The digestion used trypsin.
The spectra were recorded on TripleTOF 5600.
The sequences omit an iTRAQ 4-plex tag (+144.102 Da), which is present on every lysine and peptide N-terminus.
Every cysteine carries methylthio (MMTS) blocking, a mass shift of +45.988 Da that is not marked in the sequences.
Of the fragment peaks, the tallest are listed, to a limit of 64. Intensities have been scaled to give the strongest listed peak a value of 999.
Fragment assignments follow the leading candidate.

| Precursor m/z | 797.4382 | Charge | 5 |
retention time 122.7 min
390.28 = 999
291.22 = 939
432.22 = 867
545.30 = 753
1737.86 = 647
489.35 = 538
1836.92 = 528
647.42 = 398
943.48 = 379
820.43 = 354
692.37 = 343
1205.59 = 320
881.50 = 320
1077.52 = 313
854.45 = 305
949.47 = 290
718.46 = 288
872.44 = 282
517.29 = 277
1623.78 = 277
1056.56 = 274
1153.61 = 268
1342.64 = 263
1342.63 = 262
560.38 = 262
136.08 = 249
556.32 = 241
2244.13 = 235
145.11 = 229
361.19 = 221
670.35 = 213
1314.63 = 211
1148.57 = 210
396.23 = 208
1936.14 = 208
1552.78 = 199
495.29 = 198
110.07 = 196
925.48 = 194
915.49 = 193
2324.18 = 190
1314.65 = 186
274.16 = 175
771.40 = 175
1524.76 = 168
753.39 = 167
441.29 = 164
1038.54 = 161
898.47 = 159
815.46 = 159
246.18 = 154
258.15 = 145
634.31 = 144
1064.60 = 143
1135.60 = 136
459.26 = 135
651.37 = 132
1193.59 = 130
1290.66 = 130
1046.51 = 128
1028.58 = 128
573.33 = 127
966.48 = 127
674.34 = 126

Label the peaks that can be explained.
390.28 = y(2), 291.22 = y(1), 432.22 = b(3), 545.30 = b(4), 1737.86 = b(15), 489.35 = y(3), 1836.92 = b(16), 647.42 = y(5), 820.43 = b(6), 692.37 = b(5), 1205.59 = b(10), 881.50 = y(7), 1077.52 = b(8), 949.47 = b(7), 718.46 = y(6), 1342.64 = b(11), 560.38 = y(4), 136.08 = immonium Y, 556.32 = internal-PAKD, 361.19 = b(2), 1148.57 = b(9), 1552.78 = b(13), 495.29 = internal-PIANV, 110.07 = immonium H, 1314.65 = a(11), 441.29 = internal-PAK

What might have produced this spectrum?
SEAIFQEQAGHPIANVPIPAKDNTTAIYASAVVK (confidence 99%)

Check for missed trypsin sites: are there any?
Missed cleavages: 1; C-terminal to K21.

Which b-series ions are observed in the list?
b2, b3, b4, b5, b6, b7, b8, b9, b10, b11, b13, b15 and b16.

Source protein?
ABC transporter substrate-binding protein (DN052_12945, A0A2W1K1A2), residues 268 to 301.

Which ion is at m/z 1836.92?
The annotation at m/z 1836.92 is b(16), which stands for the first 16 residues (SEAIFQEQAGHPIANV), charge 1+.